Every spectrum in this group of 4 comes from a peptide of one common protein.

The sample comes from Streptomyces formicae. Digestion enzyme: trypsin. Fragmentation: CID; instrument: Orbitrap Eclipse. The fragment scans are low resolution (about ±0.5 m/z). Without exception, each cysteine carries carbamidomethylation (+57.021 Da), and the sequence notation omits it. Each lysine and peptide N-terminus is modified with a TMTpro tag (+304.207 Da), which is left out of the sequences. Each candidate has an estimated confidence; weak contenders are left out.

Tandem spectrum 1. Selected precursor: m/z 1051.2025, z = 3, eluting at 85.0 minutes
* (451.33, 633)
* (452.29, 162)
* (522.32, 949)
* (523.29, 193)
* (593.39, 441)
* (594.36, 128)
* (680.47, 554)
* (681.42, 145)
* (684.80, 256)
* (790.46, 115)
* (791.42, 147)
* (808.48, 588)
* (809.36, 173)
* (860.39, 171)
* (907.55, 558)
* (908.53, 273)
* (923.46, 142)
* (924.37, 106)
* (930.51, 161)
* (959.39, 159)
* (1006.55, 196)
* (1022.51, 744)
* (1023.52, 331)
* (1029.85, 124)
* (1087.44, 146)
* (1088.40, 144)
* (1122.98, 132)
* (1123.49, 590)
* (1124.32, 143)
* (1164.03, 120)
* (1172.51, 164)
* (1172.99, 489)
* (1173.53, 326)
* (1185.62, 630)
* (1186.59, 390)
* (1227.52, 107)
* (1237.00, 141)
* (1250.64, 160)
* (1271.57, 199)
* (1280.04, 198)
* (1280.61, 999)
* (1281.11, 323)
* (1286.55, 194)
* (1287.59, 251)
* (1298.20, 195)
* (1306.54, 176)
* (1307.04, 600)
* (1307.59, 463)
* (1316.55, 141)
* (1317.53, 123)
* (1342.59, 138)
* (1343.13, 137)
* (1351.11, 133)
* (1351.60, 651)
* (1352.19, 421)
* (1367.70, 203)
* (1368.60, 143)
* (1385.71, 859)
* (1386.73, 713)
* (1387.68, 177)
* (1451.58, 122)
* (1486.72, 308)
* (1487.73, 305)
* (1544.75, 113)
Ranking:
* ETTEGTVYTVTGGDWDEVVQSAAK | 0.99
Assignments:
451.33 → y1
452.29 → y1 13C
522.32 → y2
523.29 → y2 13C
593.39 → y3
594.36 → y3 13C
680.47 → y4
681.42 → y4 13C
790.46 → y5-H2O
791.42 → y5-NH3
808.48 → y5
809.36 → y5 13C
907.55 → y6
908.53 → y6 13C
923.46 → b6
924.37 → b6 13C
1006.55 → y7
1022.51 → b7
1023.52 → b7 13C
1123.49 → b18++
1172.99 → b19++
1185.62 → b8
1186.59 → b8 13C
1237.00 → b20++
1250.64 → y9
1280.61 → b21++
1286.55 → b9
1351.60 → b23++
1367.70 → b10-H2O
1368.60 → b10-H2O 13C
1385.71 → b10
1386.73 → b10 13C
1486.72 → b11
1487.73 → b11 13C

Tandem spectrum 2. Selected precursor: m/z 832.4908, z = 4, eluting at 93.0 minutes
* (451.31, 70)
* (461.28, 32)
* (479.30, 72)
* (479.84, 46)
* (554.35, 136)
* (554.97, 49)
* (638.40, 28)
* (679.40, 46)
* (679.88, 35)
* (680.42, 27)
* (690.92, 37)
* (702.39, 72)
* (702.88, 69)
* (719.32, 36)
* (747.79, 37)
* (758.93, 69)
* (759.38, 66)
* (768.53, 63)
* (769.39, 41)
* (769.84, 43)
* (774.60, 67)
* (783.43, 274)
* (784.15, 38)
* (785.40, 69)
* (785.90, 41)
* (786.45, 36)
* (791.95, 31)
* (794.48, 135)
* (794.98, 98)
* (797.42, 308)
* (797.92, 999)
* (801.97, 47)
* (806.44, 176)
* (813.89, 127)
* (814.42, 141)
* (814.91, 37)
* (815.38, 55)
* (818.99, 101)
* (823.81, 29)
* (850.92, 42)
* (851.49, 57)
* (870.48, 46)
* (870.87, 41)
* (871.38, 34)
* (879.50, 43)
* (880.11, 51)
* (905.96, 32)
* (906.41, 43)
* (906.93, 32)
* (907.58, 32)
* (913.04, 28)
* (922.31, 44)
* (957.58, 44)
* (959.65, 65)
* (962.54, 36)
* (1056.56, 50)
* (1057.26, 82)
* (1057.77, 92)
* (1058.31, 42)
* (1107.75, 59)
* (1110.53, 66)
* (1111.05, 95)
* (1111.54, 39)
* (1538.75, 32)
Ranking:
* KIAWPAQLALGPDGLGNSLDHIK | 0.99
Assignments:
451.31 → y1
554.35 → b4++
794.48 → b9++
814.42 → y13++
879.50 → b11++
905.96 → y15++
962.54 → y16++
1107.75 → b4
1111.05 → y19++

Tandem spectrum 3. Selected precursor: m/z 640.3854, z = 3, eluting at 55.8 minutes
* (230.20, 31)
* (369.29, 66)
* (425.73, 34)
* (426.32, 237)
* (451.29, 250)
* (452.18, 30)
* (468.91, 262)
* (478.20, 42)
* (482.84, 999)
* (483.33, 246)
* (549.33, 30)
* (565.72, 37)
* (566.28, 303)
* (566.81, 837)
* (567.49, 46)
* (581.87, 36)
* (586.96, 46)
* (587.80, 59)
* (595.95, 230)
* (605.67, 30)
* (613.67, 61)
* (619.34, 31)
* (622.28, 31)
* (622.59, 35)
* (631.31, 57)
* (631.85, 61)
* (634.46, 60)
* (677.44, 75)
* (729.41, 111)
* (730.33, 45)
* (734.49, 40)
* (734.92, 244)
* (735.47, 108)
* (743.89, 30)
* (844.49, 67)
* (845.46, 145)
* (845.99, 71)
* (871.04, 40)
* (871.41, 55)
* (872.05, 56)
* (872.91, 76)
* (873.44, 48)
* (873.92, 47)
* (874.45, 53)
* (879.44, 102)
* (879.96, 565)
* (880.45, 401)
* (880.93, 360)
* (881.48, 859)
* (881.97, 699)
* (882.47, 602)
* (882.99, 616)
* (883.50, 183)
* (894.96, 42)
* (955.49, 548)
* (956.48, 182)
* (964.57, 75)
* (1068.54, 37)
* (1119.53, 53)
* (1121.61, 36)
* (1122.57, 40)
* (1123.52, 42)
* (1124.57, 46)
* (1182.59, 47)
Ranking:
* KNLPEYDK | 0.99
Assignments:
369.29 → b1++
426.32 → b2++
451.29 → y1
452.18 → y1 13C
478.20 → y5++
482.84 → b3++
549.33 → y2-NH3
566.28 → y2
595.95 → b5++
677.44 → b6++
729.41 → y3
730.33 → y3 13C
734.92 → b7++
955.49 → y5
956.48 → y5 13C
964.57 → b3
1068.54 → y6
1182.59 → y7

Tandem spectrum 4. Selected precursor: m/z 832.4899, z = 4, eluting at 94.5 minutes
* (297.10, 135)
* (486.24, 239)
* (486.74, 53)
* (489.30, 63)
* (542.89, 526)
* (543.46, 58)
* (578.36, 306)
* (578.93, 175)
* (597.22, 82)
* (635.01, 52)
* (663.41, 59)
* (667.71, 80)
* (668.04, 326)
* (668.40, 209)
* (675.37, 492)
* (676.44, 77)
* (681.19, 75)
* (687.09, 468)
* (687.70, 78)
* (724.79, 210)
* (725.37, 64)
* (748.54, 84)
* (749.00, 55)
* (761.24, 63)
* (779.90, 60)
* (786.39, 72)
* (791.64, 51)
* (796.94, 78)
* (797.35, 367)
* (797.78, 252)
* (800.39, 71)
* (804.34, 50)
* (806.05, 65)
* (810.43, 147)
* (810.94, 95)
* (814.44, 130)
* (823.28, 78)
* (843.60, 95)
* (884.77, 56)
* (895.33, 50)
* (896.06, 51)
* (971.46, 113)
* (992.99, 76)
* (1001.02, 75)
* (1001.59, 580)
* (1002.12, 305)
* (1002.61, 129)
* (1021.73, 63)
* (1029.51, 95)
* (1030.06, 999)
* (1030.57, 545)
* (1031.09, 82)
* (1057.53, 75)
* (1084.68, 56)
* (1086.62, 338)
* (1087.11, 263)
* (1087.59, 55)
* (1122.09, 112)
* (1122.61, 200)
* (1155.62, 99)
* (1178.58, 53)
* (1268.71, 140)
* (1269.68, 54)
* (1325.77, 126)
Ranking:
* IAWPAQLALGPDGLGNSLDHIKK | 0.99
Assignments:
486.24 → b6++
489.30 → b2
542.89 → b7++
578.36 → b8++
668.04 → y13+++
675.37 → b3
676.44 → b3 13C
687.09 → y14+++
724.79 → y15+++ or y7++
748.54 → y16+++
797.78 → b13++
810.43 → y9++
843.60 → b5
971.46 → b6
1001.59 → y13++
1030.06 → y14++
1084.68 → b7
1086.62 → y15++
1122.61 → y16++
1155.62 → b8
1178.58 → y17++
1268.71 → b9
1269.68 → b9 13C
1325.77 → b10

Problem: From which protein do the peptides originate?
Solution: NADH-quinone oxidoreductase subunit D (nuoD, A0A291QDT1).

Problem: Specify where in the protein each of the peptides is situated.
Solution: ETTEGTVYTVTGGDWDEVVQSAAK (14-37), KNLPEYDK (218-225), KIAWPAQLALGPDGLGNSLDHIK (327-349), IAWPAQLALGPDGLGNSLDHIKK (328-350).

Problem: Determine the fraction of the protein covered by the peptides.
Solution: 56 of its 444 residues (13%).